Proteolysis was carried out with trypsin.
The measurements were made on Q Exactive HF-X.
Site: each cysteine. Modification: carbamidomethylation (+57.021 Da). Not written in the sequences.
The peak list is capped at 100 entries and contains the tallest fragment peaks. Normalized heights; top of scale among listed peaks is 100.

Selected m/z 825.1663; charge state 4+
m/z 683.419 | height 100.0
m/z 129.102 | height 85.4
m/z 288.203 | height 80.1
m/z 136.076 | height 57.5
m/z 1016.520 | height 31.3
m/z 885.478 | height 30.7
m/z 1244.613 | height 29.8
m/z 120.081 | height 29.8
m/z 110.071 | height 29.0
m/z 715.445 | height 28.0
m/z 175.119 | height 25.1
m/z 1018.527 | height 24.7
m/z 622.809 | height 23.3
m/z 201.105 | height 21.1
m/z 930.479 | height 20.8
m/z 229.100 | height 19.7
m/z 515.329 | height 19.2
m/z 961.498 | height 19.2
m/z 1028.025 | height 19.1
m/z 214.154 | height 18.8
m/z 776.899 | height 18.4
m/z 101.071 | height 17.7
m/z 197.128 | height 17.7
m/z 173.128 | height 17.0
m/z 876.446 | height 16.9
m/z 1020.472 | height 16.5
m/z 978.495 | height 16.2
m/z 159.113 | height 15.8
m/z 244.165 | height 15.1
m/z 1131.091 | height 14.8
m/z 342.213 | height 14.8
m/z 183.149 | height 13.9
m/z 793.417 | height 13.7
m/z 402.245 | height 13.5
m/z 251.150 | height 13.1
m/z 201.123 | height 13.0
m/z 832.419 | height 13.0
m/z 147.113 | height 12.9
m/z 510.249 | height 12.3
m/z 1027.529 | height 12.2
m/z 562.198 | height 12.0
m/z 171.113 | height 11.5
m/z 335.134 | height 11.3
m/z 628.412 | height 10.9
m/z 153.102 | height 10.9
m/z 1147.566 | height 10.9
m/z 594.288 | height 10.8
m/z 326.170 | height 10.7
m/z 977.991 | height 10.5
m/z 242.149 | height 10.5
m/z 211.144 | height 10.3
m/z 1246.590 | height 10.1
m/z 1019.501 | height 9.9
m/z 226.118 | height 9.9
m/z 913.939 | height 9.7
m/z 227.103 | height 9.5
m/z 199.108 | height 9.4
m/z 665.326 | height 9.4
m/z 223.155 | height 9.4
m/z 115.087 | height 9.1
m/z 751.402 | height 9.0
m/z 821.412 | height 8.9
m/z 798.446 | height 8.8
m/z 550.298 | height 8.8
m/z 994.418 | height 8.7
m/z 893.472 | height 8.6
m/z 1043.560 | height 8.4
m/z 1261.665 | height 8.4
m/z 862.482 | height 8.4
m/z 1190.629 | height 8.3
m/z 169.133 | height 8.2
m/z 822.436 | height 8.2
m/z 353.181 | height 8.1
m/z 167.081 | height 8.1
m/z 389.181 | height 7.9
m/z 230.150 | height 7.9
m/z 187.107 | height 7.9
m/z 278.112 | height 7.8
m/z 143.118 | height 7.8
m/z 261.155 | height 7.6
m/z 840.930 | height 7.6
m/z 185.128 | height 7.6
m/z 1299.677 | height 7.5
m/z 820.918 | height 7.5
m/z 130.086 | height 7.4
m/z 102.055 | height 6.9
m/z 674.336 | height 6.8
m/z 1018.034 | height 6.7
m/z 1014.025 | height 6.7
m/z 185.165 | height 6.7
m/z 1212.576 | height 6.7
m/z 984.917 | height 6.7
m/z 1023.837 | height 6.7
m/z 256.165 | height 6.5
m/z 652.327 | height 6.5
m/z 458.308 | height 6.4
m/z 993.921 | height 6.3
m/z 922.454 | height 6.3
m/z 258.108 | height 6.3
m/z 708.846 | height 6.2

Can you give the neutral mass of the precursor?
3296.636 Da. Working: subtract the proton mass 1.00728 from the m/z, then multiply by 4.

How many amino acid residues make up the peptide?
The peptide is 29 residues long.

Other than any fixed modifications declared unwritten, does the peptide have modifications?
No.

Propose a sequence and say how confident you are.
1. QLQESLSHNPELGLAQGSFAFIHKDFDIR - strong

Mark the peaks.
175.12 (y1), 288.20 (y2), 550.30 (y4), 665.33 (y5), 793.42 (y6), 930.48 (y7), 1043.56 (y8), 1190.63 (y9), 1261.67 (y10), 776.90 (y13++), 840.93 (y14++), 876.45 (y15++), 961.50 (y17++), 1018.03 (y18++), 1131.09 (y20++), 1019.50 (y27+++), 242.15 (b2), 832.42 (y14-NH3++), 353.18 (b3-NH3), 1020.47 (b9-NH3), 510.25 (b9-H2O++), 708.85 (b13-NH3++), 1244.61 (b23-NH3++), 101.07 (a1), 214.15 (a2), 342.21 (a3), 820.92 (prec-NH3++++), 102.06 (E immonium), 110.07 (H immonium), 120.08 (F immonium)

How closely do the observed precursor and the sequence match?
Theoretical m/z 825.1717; mass error -6.6 ppm.

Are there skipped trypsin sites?
1, on the C-terminal side of K24.

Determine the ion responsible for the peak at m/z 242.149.
The identity of the m/z 242.149 peak is b2: the first 2 residues (QL), charge 1+.

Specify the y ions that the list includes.
y1, y2, y4, y5, y6, y7, y8, y9, y10, y13, y14, y15, y17, y18, y20 and y27.